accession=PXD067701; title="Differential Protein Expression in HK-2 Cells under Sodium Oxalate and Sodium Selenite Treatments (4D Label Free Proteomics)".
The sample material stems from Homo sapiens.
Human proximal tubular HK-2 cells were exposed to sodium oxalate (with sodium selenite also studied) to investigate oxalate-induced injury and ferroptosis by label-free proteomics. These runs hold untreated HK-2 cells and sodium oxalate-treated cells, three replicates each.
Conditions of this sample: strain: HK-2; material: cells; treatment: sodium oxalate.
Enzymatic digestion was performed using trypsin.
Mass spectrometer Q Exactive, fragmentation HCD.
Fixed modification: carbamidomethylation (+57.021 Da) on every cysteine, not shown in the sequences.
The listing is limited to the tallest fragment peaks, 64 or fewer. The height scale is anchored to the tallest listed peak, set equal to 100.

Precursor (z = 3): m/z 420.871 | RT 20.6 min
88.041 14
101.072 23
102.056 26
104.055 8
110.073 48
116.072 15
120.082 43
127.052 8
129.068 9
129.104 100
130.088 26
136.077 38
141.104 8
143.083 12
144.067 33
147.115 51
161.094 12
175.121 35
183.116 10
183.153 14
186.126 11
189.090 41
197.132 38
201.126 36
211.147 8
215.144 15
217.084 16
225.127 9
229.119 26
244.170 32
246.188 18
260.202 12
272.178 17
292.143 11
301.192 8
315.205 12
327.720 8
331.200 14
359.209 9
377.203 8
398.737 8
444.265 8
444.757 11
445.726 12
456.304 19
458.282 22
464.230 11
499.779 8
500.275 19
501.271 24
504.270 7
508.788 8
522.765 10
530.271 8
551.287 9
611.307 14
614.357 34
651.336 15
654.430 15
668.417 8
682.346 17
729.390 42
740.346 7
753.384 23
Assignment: DTPGHAAFSAMR
Chance of being right: 98%
Modified residues: none; Molecular formula: C53H81N17O17S; Protein match: Translation initiation factor IF-2, mitochondrial (MTIF2, P46199); Specificity: one end was not made by the enzyme; Order taken from the database: D1-T2, P3-G4, F8-S9, A10-M11
Marked peaks: 175.121 is y1, 377.203 is y3, 611.307 is y5, 682.346 is y6, 753.384 is y7, 445.726 is y8^2+, 522.765 is y10^2+, 217.084 is b2, 88.041 is a1, 189.090 is a2, 292.143 is int PGH, 104.055 is immonium M, 110.073 is immonium H, 120.082 is immonium F